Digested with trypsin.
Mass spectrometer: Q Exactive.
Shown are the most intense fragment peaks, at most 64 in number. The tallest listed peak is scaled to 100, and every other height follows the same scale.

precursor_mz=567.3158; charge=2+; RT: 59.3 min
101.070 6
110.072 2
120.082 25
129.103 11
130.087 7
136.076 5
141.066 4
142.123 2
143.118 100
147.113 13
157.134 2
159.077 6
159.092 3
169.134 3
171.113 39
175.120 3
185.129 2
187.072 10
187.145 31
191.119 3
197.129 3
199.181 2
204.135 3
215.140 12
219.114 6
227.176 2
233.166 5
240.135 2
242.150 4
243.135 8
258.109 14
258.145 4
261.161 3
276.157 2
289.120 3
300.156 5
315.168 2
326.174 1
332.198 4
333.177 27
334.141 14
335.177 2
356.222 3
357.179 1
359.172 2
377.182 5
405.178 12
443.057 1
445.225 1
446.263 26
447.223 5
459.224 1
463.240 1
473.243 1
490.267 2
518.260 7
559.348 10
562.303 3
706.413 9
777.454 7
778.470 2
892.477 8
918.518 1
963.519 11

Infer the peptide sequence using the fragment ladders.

A precursor at m/z 567.3158 with charge 2+ means a neutral mass of 1132.617 Da.

y ions in order from the C-terminus, measured from water plus a proton (19.018):
y1 147.113: +128.095 = K
y2 276.157: +129.044 = E
y3 333.177: +57.020 = G
y4 446.263: +113.086 = L/I
y5 559.348: +113.085 = L/I
y6 706.413: +147.065 = F
y7 777.454: +71.041 = A
y8 892.477: +115.023 = D
y9 963.519: +71.042 = A
From the last y ion to the whole peptide (MH+): 170.11 = a gap that could be A + V, or G + L/I

b series (read from the N-terminus; start 1.007, a proton):
b2 171.113: +170.106 = a gap that could be A + V, or G + L/I
b3 242.150: +71.037 = A
b4 357.179: +115.029 = D

Together the steps give {170.106}ADAFLLGEK, with each open stretch written as its mass. L = Leu or Ile.

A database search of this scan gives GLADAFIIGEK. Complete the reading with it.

170.106: GL, 170.106 by calculation
Whole peptide: calculated 1132.613 Da, measured 1132.617.

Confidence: 99%
What each peak is: 120.082: Imm-F; 129.103: y1-H2O; 130.087: y1-NH3; 143.118: a2; 147.113: y1; 157.134: int(LA-CO); 159.077: int(AD-CO); 171.113: b2; 185.129: int(LA); 187.072: int(AD); 191.119: int(AF-CO); 199.181: int(II-CO); 219.114: int(AF); 227.176: int(II); 233.166: int(FI-CO); 242.150: b3; 258.109: int(ADA); 258.145: y2-H2O; 261.161: int(FI); 276.157: y2; 300.156: int(LAD); 315.168: y3-H2O; 332.198: int(AFI); 333.177: y3; 334.141: int(DAF); 357.179: b4; 405.178: int(ADAF); 446.263: y4; 447.223: int(DAFI); 559.348: y5; 706.413: y6; 777.454: y7; 892.477: y8; 963.519: y9